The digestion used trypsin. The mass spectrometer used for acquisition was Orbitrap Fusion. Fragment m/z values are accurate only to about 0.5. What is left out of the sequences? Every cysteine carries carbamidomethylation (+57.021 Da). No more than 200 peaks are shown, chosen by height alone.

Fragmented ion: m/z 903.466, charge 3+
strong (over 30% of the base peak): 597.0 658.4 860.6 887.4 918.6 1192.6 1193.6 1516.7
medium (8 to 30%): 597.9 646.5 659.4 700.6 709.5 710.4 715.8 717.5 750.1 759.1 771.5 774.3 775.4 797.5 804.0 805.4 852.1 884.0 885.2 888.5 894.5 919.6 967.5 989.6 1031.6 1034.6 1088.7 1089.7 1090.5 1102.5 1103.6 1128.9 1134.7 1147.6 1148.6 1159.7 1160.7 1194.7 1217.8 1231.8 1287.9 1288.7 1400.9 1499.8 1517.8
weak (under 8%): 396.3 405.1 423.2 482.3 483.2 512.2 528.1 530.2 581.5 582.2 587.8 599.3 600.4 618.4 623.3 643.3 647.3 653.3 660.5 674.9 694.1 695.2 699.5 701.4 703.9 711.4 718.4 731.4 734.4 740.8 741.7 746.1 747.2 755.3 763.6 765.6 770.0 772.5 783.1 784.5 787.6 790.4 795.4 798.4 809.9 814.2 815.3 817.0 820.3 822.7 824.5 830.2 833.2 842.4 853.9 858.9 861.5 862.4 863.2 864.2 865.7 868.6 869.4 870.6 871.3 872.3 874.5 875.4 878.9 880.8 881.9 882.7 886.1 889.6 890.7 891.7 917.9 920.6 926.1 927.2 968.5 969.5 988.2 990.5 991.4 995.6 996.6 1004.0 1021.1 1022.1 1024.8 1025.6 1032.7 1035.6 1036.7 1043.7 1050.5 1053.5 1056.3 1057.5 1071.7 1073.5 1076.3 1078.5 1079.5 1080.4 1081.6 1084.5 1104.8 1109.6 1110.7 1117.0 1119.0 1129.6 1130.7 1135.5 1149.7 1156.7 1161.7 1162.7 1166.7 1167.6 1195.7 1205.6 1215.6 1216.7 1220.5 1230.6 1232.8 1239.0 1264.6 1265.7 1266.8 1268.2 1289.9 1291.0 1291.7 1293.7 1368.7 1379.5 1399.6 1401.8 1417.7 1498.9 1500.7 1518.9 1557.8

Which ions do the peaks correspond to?
423.2 -> y3; 623.3 -> y5; 710.4 -> y6; 797.5 -> y7; 967.5 -> y9; 1192.6 -> y11; 597.0 -> y11^2; 1291.7 -> y12; 646.5 -> y12^2; 804.0 -> y15^2; 860.6 -> y16^2; 805.4 -> b7; 918.6 -> b8; 989.6 -> b9; 1102.5 -> b10; 1216.7 -> b11; 1417.7 -> b13; 709.5 -> b13^2; 1516.7 -> b14; 759.1 -> b14^2; 700.6 -> b13-H2O^2; 750.1 -> b14-H2O^2; 1034.6 -> b20-H2O^2; 1134.7 -> b22-H2O^2; 711.4 -> y6 13C; 798.4 -> y7 13C; 919.6 -> b8 13C; 968.5 -> y9 13C; 990.5 -> b9 13C; 1103.6 -> b10 13C; 1193.6 -> y11 13C; 1517.8 -> b14 13C

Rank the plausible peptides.
FQSLEEAIALNNSVPQGLSSSIFTR - 99%

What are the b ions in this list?
b7, b8, b9, b10, b11, b13 and b14.

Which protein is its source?
aldehyde dehydrogenase (NAD(+)) (KP509_20G031600, A0A8T2SG27), residues 409 to 433.

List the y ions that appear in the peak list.
y3, y5, y6, y7, y9, y11, y12, y15 and y16.

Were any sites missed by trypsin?
Count: 0.